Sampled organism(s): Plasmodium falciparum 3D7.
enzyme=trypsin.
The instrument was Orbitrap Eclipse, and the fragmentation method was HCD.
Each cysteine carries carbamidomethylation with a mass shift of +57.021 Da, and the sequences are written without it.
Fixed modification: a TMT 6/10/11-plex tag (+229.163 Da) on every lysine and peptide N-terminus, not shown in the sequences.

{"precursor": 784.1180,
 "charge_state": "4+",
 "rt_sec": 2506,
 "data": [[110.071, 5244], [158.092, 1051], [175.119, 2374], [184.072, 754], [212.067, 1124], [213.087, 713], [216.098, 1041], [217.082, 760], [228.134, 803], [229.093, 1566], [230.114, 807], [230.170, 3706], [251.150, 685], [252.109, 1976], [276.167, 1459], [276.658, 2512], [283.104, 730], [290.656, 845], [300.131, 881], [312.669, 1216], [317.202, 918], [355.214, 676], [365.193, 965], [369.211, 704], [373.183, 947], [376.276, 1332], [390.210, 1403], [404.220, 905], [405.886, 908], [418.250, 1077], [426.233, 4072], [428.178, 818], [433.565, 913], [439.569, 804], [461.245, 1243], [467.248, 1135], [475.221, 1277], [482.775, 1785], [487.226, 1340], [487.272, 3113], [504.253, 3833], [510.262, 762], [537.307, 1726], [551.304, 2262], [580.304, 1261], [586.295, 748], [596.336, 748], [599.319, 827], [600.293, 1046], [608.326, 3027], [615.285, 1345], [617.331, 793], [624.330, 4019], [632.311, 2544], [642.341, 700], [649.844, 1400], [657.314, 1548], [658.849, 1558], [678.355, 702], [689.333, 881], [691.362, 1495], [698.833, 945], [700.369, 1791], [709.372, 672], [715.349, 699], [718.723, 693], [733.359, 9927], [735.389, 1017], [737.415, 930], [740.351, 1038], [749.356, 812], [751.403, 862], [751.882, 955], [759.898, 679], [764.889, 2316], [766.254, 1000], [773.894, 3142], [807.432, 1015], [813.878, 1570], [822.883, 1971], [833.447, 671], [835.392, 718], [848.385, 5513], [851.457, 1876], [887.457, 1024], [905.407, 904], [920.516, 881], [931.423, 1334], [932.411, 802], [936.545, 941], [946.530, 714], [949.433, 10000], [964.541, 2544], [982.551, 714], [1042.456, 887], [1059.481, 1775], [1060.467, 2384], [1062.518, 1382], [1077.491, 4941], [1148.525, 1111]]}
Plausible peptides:
- STS(ph)HINLHNTTEINNAQTDTQNNTR (95%)
PTMs: phosphorylation on S3
Theoretical neutral mass: 3132.4425 Da
Precursor mass error: +0.1 ppm
Bonds covered: 17 of 24
Protein match: Uncharacterized protein (PF3D7_1014900, Q8IJP6)
Precursor neutral mass: 3132.443 Da
Assigned peaks:
175.119  y1
276.167  y2
390.210  y3
504.253  y4
632.311  y5
733.359  y6
848.385  y7
1077.491  y9
1148.525  y10
317.202  b1
418.250  b2
835.392  b5
949.433  b6
475.221  b6++
1062.518  b7
600.293  b8++
657.314  b9++
822.883  b12++
158.092  y1-NH3
373.183  y3-NH3
487.226  y4-NH3
615.285  y5-NH3
715.349  y6-H2O
1059.481  y9-H2O
1060.467  y9-NH3
487.272  b3-H3PO4
624.330  b4-H3PO4
312.669  b4-H3PO4++
737.415  b5-H3PO4
369.211  b5-H3PO4++
851.457  b6-H3PO4
931.423  b6-H2O
932.411  b6-NH3
426.233  b6-H3PO4++
964.541  b7-H3PO4
482.775  b7-H3PO4++
551.304  b8-H3PO4++
608.326  b9-H3PO4++
658.849  b10-H3PO4++
698.833  b10-H2O++
709.372  b11-H3PO4++
749.356  b11-H2O++
773.894  b12-H3PO4++
813.878  b12-H2O++
887.457  b14-H3PO4++
216.098  int(NT)
217.082  int(TD)
228.134  int(IN)
229.093  int(NN)
230.114  int(QT)
251.150  int(HI)
252.109  int(HN)
300.131  int(NNA)
365.193  int(HIN)
110.071  imm. H
230.170  cleaved tag